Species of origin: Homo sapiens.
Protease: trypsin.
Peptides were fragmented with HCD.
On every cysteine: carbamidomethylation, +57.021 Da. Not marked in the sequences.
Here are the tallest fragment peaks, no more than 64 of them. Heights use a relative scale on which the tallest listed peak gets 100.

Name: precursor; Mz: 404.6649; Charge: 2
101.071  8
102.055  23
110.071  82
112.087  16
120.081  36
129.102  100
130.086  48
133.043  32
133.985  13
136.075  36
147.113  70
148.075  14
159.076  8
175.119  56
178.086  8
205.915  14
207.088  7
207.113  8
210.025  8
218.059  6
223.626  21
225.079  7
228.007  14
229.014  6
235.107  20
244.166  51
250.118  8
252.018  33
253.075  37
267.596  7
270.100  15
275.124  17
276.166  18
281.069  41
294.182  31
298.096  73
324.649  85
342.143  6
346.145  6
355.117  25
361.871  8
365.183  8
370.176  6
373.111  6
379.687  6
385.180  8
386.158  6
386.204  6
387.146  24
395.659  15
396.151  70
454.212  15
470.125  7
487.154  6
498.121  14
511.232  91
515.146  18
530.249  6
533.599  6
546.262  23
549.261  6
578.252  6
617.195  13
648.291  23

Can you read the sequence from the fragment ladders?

The precursor ion (m/z 404.6649, charge 2+) has a neutral mass of 807.315 Da.

y series | from C-terminus | start H2O + H+ (19.018):
y1 147.113: +128.095 = K
y2 294.182: +147.069 = F
y3 454.212: +160.030 = C(+57.02)
y4 511.232: +57.020 = G
y5 648.291: +137.059 = H
Subtracting the last y ion from MH+: 160.03 = C(+57.02)

The b-ion series, read from the N-terminus, with a start of 1.007 (one proton):
b2 298.096: +297.089 = a gap consistent with C(+57.02) + H
b3 355.117: +57.021 = G
b4 515.146: +160.029 = C(+57.02)
From the final b ion to the full peptide (MH+, water subtracted): 275.17 = a gap consistent with F + K

The peptide assignment is CHGCFK, for which the calculated mass is 807.316 Da.

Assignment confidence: confident, 98%
Fragment assignments: 147.113 y(1), 294.182 y(2), 454.212 y(3), 511.232 y(4), 648.291 y(5), 324.649 y(5)++, 298.096 b(2), 355.117 b(3), 515.146 b(4), 129.102 y(1)-H2O, 130.086 y(1)-NH3, 133.043 a(1), 270.100 a(2), 487.154 a(4), 395.659 p-H2O++, 396.151 p-NH3++, 218.059 int(GC), 110.071 immonium H, 120.081 immonium F